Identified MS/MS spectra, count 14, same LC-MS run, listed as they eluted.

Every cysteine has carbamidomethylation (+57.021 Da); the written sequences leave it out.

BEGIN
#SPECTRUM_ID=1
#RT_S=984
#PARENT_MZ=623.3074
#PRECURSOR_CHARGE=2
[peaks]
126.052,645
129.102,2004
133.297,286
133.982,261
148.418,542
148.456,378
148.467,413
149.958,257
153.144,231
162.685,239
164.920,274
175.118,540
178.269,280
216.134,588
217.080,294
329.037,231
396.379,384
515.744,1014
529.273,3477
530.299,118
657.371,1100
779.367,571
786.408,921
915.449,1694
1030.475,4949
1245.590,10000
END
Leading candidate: SKDEEKPQER, 0.99
Mods: none; Precursor mass error: +0.4 ppm; Measured neutral mass: 1244.600 Da; Stretches of unproven order: S1-K2, P7-E9
Fragment assignments:
y1	175.118
y4	529.273
y5	657.371
y6	786.408
y7	915.449
y8	1030.475
y8²⁺	515.744
b2	216.134

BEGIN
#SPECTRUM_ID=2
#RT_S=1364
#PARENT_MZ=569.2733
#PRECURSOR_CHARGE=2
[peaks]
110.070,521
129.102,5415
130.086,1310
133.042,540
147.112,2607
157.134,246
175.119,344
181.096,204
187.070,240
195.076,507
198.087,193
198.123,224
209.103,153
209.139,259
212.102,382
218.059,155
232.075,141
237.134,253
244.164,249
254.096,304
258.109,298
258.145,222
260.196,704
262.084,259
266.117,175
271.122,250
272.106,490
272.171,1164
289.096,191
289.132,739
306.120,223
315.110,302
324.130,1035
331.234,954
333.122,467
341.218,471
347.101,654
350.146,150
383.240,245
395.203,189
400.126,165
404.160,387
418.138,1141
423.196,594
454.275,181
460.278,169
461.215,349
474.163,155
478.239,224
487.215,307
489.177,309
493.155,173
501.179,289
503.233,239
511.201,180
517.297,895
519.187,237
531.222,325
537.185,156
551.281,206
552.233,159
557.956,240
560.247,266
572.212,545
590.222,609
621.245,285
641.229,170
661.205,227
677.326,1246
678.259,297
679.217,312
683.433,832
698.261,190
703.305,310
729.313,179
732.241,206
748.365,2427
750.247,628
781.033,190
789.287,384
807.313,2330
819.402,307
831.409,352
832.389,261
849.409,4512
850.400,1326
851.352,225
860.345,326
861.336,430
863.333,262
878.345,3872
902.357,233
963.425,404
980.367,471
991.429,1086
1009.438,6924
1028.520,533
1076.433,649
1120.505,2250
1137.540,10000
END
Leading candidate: KCTACGEAIK, 0.99
Mods: only the fixed ones; Precursor mass error: +0.2 ppm; Measured neutral mass: 1136.532 Da; Stretches of unproven order: none
Fragment assignments:
y1	147.112
y2	260.196
y3	331.234
y4	460.278
y5	517.297
y6	677.326
y7	748.365
y8	849.409
y9	1009.438
b2	289.132
b4	461.215
b5	621.245
b6	678.259
b7	807.313
b7²⁺	404.160
b8	878.345
b9	991.429
y1-H2O	129.102
y1-NH3	130.086
y8-H2O	831.409
y8-NH3	832.389
b2-H2O	271.122
b2-NH3	272.106
b7-H2O	789.287
b8-H2O	860.345
b9-H2O²⁺	487.215
p	1137.540
int GE	187.070
int CG	218.059
int AC	232.075
int GEA	258.109
int CT	262.084
int ACG	289.096
int CTA-H2O	315.110
int CTA	333.122
int CGE	347.101
int ACGE	418.138
int CTAC	493.155
imm C(cam)	133.042

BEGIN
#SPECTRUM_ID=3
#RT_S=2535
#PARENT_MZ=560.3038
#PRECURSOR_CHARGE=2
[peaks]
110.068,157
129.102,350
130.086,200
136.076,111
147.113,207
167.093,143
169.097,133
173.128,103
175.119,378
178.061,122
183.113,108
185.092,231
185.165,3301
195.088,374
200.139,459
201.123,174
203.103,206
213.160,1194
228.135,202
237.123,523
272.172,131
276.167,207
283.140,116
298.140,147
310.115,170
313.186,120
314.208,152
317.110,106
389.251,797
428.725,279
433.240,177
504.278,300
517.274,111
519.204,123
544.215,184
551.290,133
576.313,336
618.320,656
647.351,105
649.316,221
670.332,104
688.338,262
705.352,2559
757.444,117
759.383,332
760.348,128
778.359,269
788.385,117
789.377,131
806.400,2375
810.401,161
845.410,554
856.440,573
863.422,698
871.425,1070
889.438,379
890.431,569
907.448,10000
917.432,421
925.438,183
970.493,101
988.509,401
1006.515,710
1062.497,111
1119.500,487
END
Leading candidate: LVTTSNDITR, 0.99
Mods: none; Precursor mass error: -0.1 ppm; Measured neutral mass: 1118.593 Da; Stretches of unproven order: none
Fragment assignments:
y1	175.119
y2	276.167
y3	389.251
y4	504.278
y5	618.320
y6	705.352
y7	806.400
y8	907.448
y9	1006.515
b2	213.160
b3	314.208
y7-H2O	788.385
y7-NH3	789.377
y8-H2O	889.438
y9-H2O	988.509
a2	185.165
int VT-CO	173.128
int VT-H2O	183.113
int TT-H2O	185.092
int VT	201.123
int TT	203.103
int SND	317.110

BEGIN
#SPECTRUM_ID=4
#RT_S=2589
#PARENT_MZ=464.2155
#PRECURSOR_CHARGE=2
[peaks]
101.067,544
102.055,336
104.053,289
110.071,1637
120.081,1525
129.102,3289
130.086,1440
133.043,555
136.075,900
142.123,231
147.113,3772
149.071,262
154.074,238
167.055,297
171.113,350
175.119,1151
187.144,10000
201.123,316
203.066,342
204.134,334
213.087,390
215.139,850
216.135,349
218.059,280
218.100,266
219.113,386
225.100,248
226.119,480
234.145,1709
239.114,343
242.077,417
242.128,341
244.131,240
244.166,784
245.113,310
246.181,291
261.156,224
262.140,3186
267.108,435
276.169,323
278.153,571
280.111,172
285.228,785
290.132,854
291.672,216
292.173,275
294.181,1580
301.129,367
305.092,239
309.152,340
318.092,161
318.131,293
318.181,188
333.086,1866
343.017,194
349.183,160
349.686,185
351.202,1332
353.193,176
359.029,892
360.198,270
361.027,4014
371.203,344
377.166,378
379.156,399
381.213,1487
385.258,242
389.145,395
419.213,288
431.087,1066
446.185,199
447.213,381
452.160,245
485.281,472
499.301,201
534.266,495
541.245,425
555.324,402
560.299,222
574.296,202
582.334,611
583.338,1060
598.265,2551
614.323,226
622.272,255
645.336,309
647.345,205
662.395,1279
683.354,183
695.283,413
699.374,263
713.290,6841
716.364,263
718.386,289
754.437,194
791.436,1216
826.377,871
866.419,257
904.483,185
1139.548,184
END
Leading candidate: TLDGCFSK, 0.99
Mods: only the fixed ones; Precursor mass error: -0.3 ppm; Measured neutral mass: 926.416 Da; Stretches of unproven order: none
Fragment assignments:
y1	147.113
y2	234.145
y3	381.213
y4	541.245
y5	598.265
y6	713.290
y7	826.377
b2	215.139
y1-H2O	129.102
y1-NH3	130.086
y2-H2O	216.135
y6-H2O	695.283
a2	187.144
int GC	218.059
int DGC	333.086
int GCFS	452.160
imm F	120.081
imm C(cam)	133.043

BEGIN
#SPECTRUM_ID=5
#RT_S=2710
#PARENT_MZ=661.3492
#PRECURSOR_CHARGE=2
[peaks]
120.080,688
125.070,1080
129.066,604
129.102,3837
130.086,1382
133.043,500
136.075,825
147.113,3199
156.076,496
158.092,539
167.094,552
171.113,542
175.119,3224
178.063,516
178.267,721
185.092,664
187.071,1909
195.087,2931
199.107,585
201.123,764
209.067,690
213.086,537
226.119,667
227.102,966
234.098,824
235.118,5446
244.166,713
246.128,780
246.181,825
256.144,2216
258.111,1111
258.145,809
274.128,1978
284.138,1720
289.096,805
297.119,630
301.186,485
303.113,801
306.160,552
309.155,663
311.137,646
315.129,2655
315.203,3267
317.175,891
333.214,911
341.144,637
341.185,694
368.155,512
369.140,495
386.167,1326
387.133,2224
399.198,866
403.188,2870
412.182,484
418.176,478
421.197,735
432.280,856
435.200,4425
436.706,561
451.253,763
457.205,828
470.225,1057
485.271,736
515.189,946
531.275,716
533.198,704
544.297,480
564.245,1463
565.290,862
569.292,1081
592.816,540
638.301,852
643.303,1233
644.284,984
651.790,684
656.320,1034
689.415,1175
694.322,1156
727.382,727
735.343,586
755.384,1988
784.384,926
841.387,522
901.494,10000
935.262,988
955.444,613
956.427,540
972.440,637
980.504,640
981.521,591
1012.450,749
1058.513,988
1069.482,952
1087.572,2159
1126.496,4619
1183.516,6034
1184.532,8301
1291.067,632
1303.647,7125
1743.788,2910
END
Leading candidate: HPWPDKEVSVK, 0.99
Mods: none; Precursor mass error: +0.9 ppm; Measured neutral mass: 1320.684 Da; Stretches of unproven order: P4-D5, K6-E7
Fragment assignments:
y1	147.113
y2	246.181
y3	333.214
y4	432.280
y6	689.415
y8	901.494
y8²⁺	451.253
y9	1087.572
y9²⁺	544.297
y10²⁺	592.816
b2	235.118
b3	421.197
y1-H2O	129.102
y1-NH3	130.086
y3-H2O	315.203
b3-H2O	403.188
b7-H2O²⁺	436.706
b8-NH3	972.440
b9-H2O	1058.513
int PDKE	470.225
int PDKEV	569.292
int PDKEVS	656.320

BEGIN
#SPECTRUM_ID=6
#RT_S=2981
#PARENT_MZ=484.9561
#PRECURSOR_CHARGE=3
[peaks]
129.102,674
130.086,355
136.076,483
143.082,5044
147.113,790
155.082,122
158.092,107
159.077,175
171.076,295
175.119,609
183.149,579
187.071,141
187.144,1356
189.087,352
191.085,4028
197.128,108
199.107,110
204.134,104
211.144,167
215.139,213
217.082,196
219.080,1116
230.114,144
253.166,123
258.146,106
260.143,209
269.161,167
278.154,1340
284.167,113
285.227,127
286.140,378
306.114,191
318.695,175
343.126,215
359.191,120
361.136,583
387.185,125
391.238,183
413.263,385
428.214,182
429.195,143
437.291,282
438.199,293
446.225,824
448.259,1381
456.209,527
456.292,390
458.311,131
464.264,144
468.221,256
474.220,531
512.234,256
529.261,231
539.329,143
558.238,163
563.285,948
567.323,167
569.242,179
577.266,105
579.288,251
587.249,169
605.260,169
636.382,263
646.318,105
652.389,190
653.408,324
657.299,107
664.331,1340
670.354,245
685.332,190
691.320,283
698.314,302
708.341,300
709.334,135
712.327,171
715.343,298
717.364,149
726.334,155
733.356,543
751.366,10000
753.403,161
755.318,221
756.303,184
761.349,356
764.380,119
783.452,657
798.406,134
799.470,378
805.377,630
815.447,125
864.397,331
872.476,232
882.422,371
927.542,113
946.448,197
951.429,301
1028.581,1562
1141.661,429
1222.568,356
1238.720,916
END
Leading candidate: TIPITQTNRPALK, 0.90
Mods: none; Precursor mass error: +0.3 ppm; Measured neutral mass: 1451.846 Da; Stretches of unproven order: T1-I2, T7-L12
Fragment assignments:
y1	147.113
y7	799.470
y8	927.542
y8²⁺	464.264
y9	1028.581
y10	1141.661
y11	1238.720
b2	215.139
y1-H2O	129.102
y1-NH3	130.086
y7-H2O²⁺	391.238
b2-H2O	197.128
b6-H2O	636.382
a2	187.144
Probable co-eluting peptide: SMSTDGLMK (2+), giving b2 219.080, y2 278.154, b3 306.114, y4 448.259, y5 563.285, y6 664.331, y7 751.366

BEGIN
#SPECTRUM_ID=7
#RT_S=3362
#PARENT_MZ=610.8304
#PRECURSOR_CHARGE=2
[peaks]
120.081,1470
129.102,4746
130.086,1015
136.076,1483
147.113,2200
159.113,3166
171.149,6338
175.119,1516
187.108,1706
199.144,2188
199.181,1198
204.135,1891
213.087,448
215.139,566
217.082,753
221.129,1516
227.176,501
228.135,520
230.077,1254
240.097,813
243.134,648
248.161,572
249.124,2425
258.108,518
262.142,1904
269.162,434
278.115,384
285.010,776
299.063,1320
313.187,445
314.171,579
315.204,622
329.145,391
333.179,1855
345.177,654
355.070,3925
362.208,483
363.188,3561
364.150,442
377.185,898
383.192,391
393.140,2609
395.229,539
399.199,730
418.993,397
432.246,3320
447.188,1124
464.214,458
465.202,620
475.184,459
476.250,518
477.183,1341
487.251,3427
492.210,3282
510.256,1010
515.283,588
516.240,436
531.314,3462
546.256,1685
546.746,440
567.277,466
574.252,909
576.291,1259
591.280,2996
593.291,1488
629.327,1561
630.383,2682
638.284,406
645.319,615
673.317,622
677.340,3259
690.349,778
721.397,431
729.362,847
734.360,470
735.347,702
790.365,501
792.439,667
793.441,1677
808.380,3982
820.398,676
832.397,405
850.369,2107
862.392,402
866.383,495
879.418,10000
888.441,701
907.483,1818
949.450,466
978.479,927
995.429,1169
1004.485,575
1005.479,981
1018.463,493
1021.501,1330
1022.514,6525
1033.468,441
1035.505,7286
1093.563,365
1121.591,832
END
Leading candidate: VVDNYVVVEGK, 0.99
Mods: none; Precursor mass error: +1.1 ppm; Measured neutral mass: 1219.646 Da; Stretches of unproven order: none
Fragment assignments:
y1	147.113
y2	204.135
y3	333.179
y4	432.246
y5	531.314
y6	630.383
y7	793.441
y8	907.483
y9	1022.514
y10	1121.591
b2	199.144
b3	314.171
b5	591.280
b6	690.349
y1-H2O	129.102
y1-NH3	130.086
y2-NH3	187.108
y9-NH3	1005.479
b5-NH3	574.252
b6-NH3	673.317
a2	171.149
int VDN	329.145
int YVV	362.208
int NYV	377.185
int DNY	393.140
int NYVV	476.250
int VDNY	492.210
imm Y	136.076
Probable co-eluting peptide: SVGVAMTCVAAR (2+), giving y1 175.119, y5 576.291, y6 677.340, y7 808.380, y8 879.418, y10 1035.505

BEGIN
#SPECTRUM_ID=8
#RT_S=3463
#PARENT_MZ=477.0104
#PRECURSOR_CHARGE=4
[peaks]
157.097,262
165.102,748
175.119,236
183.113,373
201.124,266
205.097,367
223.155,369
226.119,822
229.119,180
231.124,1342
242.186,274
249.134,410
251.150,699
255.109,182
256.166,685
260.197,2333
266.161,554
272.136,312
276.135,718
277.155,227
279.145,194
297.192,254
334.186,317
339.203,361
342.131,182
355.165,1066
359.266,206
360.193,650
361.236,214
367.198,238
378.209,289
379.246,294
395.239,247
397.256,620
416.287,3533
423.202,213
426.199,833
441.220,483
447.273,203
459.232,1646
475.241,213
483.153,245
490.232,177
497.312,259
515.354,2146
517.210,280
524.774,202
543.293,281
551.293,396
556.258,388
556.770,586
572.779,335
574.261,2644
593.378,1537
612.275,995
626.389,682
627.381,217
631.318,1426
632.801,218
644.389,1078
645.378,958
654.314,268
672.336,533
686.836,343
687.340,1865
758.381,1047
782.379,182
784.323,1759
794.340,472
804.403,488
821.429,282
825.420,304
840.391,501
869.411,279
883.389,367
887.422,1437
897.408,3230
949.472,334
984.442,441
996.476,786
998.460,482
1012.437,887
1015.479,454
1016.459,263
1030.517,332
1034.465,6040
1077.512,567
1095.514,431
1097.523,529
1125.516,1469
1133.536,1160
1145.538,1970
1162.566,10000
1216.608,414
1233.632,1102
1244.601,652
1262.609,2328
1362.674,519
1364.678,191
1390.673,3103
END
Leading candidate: KHLGDNRPEDVEVGVLK, 0.99
Mods: none; Precursor mass error: +0.5 ppm; Measured neutral mass: 1904.012 Da; Stretches of unproven order: K1-H2, G4-D5, N6-R7, P8-D10, L16-K17
Fragment assignments:
y2	260.197
y3	359.266
y4	416.287
y5	515.354
b2	266.161
b3	379.246
b5	551.293
b7	821.429
b10	1162.566
b11²⁺	631.318
b12	1390.673
y2-H2O	242.186
y6-H2O	626.389
b2-NH3	249.134
b3-H2O	361.236
b7-NH3	804.403
b9-NH3	1030.517
b10-NH3	1145.538
b10-H2O²⁺	572.779
b11-NH3	1244.601
b12-H2O²⁺	686.836
a12	1362.674
int VGV	256.166
int PED	342.131
int HLGD	423.202

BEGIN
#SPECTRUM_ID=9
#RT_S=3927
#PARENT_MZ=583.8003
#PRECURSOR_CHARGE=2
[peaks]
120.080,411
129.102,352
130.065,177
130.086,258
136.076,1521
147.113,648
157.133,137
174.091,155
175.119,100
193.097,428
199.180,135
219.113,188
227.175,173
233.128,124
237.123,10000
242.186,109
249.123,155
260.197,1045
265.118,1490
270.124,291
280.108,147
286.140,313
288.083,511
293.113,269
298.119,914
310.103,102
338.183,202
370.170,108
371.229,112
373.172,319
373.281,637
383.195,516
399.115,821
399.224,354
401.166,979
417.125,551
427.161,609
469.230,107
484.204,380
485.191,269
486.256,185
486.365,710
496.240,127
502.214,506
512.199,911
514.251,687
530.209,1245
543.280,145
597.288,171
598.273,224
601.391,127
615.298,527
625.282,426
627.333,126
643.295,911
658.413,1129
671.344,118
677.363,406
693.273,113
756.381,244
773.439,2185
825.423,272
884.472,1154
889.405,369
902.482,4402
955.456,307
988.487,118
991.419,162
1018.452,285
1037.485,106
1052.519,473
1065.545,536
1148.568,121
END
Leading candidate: TYEDGDLIIK, 0.99
Mods: none; Precursor mass error: -0.5 ppm; Measured neutral mass: 1165.586 Da; Stretches of unproven order: none
Fragment assignments:
y1	147.113
y2	260.197
y3	373.281
y4	486.365
y5	601.391
y6	658.413
y7	773.439
y8	902.482
y9	1065.545
b2	265.118
y1-H2O	129.102
y1-NH3	130.086
y2-H2O	242.186
y8-H2O	884.472
a2	237.123
int LI-CO	199.180
int LI	227.175
int GDL	286.140
int DGD	288.083
int YE	293.113
int GDLI	399.224
int DGDL	401.166
int EDGD	417.125
imm Y	136.076

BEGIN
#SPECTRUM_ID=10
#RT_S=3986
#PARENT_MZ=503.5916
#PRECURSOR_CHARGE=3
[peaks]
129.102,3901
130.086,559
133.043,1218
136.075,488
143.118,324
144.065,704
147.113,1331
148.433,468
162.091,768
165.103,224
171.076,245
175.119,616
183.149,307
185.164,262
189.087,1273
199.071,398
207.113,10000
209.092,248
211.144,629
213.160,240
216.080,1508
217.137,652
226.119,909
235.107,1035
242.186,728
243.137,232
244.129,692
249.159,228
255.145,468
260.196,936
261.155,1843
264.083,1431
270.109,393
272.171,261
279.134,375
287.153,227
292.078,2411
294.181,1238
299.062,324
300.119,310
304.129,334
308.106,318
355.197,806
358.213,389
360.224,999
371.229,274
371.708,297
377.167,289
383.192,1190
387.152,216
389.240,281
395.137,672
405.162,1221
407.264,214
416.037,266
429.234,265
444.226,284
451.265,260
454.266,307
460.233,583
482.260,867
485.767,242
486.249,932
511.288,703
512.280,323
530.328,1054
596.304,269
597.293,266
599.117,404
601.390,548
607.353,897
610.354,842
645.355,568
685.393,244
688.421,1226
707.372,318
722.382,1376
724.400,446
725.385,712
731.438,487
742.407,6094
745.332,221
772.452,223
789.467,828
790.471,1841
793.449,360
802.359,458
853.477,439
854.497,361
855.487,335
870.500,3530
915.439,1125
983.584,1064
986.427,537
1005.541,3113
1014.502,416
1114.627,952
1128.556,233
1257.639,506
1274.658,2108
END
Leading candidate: SFCMIKPDGIVNK, 0.99
Mods: only the fixed ones; Precursor mass error: +0.2 ppm; Measured neutral mass: 1507.753 Da; Stretches of unproven order: S1-F2, G9-I10
Fragment assignments:
y1	147.113
y2	261.155
y3	360.224
y5	530.328
y6	645.355
y7	742.407
y7²⁺	371.708
y8	870.500
y9	983.584
y10	1114.627
y11	1274.658
b2	235.107
b3	395.137
y1-H2O	129.102
y1-NH3	130.086
y2-NH3	244.129
y7-H2O	724.400
y7-NH3	725.385
y8-NH3	853.477
y11-NH3	1257.639
a2	207.113
int PDG	270.109
int PDGI	383.192
int CMI	405.162
int IKPD	454.266
int PDGIV	482.260
int PDGIVN	596.304
imm C(cam)	133.043

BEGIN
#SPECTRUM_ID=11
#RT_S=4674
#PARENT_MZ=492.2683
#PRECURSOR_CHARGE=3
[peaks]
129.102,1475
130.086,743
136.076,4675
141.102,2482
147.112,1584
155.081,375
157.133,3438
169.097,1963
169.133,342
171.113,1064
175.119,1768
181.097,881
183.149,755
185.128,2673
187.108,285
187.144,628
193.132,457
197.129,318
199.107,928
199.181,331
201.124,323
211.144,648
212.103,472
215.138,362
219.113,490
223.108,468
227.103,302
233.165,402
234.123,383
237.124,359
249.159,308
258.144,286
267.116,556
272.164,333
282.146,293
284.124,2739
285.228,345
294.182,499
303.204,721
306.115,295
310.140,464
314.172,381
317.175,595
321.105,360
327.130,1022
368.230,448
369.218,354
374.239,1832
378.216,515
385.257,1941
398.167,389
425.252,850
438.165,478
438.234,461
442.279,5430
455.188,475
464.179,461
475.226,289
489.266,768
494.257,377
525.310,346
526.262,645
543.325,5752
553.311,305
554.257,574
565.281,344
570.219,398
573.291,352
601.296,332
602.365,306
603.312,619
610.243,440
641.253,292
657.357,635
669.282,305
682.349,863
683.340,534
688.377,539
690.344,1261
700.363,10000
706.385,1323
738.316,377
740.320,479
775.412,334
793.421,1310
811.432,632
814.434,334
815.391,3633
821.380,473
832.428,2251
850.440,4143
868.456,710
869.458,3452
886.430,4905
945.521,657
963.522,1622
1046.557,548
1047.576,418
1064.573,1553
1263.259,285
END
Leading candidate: ALEPTLGSYTGPLR, 0.99
Mods: none; Precursor mass error: +0.2 ppm; Measured neutral mass: 1473.783 Da; Stretches of unproven order: A1-L2, P12-L13
Fragment assignments:
y1	175.119
y3	385.257
y3²⁺	193.132
y4	442.279
y5	543.325
y5²⁺	272.164
y6	706.385
y7	793.421
y8	850.440
y9	963.522
y10	1064.573
b2	185.128
b3	314.172
y3-NH3	368.230
y4-NH3	425.252
y5-H2O	525.310
y6-H2O	688.377
y7-H2O	775.412
y8-H2O	832.428
y9-H2O	945.521
y10-H2O	1046.557
b5-H2O	494.257
a2	157.133
int LGS	258.144
imm Y	136.076

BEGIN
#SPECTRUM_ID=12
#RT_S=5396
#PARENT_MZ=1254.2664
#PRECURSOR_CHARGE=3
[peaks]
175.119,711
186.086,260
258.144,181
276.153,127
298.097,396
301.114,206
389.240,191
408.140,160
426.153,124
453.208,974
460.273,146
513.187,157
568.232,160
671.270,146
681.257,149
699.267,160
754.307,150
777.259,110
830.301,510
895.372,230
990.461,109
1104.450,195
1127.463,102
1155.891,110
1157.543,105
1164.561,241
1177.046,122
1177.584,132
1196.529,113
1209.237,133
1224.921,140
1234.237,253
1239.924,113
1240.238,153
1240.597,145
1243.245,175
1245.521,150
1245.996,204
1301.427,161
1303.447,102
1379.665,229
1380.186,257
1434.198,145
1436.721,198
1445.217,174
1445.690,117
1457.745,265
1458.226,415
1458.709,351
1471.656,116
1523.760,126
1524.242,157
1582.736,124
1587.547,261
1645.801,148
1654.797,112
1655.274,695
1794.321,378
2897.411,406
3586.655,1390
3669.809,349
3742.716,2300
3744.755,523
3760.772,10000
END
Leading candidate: HCQSWMPPMPRPPLISSVQTHELRPTEDYDR, 0.90
Mods: only the fixed ones; Precursor mass error: +1.7 ppm; Measured neutral mass: 3759.777 Da; Stretches of unproven order: H1-C2, P7-E22, L23-R24, P25-E27, Y29-D30
Fragment assignments:
y1	175.119
y3	453.208
y4	568.232
y7	895.372
y9	1164.561
b2	298.097
b3	426.153
b4	513.187
b5	699.267
b6	830.301
b28²⁺	1654.797
b30	3586.655
y25-NH3²⁺	1457.745
b3-H2O	408.140
b5-H2O	681.257
b20-NH3²⁺	1157.543
b26-H2O²⁺	1523.760
b26-NH3²⁺	1524.242
b28-H2O²⁺	1645.801
a5	671.270
p	3760.772

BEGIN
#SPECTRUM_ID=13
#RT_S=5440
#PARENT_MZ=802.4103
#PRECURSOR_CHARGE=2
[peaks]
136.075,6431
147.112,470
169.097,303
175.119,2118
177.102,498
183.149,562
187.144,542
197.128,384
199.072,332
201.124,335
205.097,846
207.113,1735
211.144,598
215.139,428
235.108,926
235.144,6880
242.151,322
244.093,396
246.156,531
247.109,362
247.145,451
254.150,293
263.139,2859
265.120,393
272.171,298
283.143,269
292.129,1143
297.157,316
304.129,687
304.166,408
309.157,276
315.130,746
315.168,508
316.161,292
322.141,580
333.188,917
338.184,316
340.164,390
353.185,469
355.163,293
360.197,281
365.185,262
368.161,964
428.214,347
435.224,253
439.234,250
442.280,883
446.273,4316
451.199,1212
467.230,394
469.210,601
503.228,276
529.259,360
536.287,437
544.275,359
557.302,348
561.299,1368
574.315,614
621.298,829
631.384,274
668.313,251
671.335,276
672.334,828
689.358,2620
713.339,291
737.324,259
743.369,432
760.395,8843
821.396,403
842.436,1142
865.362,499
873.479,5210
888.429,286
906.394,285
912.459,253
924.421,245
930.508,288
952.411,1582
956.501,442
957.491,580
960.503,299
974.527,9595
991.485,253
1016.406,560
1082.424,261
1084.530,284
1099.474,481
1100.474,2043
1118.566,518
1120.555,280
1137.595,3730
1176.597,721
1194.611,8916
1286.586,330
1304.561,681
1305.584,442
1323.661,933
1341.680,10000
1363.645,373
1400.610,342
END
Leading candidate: YVFGYTIAQDISAR, 0.99
Mods: none; Precursor mass error: +1.1 ppm; Measured neutral mass: 1602.806 Da; Stretches of unproven order: Y1-V2
Fragment assignments:
y1	175.119
y2	246.156
y3	333.188
y4	446.273
y5	561.299
y6	689.358
y7	760.395
y8	873.479
y9	974.527
y10	1137.595
y11	1194.611
y12	1341.680
b2	263.139
b4	467.230
y3-NH3	316.161
y5-NH3	544.275
y6-NH3	672.334
y7-NH3	743.369
y9-NH3	957.491
y10-NH3	1120.555
y11-H2O	1176.597
y12-H2O	1323.661
a2	235.144
a4	439.234
int FG-CO	177.102
int TI-CO	187.144
int TI-H2O	197.128
int IS	201.124
int FG	205.097
int TI	215.139
int QD	244.093
int YT-H2O	247.109
int VF	247.145
int YT	265.120
int GYT-H2O	304.129
int VFG	304.166
int AQD	315.130
int GYT	322.141
int FGY	368.161
int IAQD	428.214
int GYTI	435.224
int FGYT	469.210
imm Y	136.075

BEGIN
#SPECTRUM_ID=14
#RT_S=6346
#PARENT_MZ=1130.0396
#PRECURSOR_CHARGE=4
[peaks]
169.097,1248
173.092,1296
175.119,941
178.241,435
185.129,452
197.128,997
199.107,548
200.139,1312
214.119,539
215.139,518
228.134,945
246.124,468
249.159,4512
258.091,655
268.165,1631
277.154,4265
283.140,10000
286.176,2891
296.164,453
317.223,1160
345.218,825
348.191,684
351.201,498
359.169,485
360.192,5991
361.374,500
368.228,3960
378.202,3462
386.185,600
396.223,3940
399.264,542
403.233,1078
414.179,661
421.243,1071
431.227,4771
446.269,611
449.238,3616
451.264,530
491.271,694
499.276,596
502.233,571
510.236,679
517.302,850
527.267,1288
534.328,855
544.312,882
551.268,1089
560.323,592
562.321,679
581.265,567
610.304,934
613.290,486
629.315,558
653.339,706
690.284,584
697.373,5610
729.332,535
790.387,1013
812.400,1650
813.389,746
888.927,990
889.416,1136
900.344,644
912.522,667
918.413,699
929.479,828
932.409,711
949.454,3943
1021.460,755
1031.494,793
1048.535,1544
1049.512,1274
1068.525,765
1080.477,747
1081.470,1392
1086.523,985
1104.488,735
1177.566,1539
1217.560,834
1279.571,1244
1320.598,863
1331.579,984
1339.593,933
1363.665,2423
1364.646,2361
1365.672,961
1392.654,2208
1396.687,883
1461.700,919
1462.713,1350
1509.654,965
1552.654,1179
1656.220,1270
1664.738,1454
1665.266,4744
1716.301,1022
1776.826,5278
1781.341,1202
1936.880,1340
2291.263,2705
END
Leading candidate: YLTALPANIMTPTIFGHHCAEELCPCGVSVEVHDHNWIK, 0.90
Mods: only the fixed ones; Precursor mass error: +1.5 ppm; Measured neutral mass: 4516.129 Da; Stretches of unproven order: Y1-L2, P6-T11, P12-L23, P25-G27, S29-V30, W37-K39
Fragment assignments:
y3	446.269
y4	560.323
y5	697.373
y6	812.400
y7	949.454
y8	1048.535
y9	1177.566
y11	1363.665
y12	1462.713
y15	1776.826
y15²⁺	888.927
y16	1936.880
y28²⁺	1664.738
b2	277.154
b3	378.202
b4	449.238
b5	562.321
y8-NH3	1031.494
y18-NH3²⁺	1081.470
y28-NH3²⁺	1656.220
b3-H2O	360.192
b4-H2O	431.227
b5-H2O	544.312
a2	249.159
a4	421.243
a5	534.328
int LTA-H2O	268.165
int PAN	283.140
int LTA	286.176
int LPAN	396.223
int PCGV	414.179
int HNWI	551.268
int PTIFGH	653.339

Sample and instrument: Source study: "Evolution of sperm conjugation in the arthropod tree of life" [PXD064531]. Conditions of this sample: organism: Cuerna striata; material: spermatostyles (pooled from several males); extract: SDS-PAGE gel slice, in-gel tryptic digest; fraction: gel slice 4. Proteolytic enzyme: trypsin. Acquired on Orbitrap Fusion Lumos.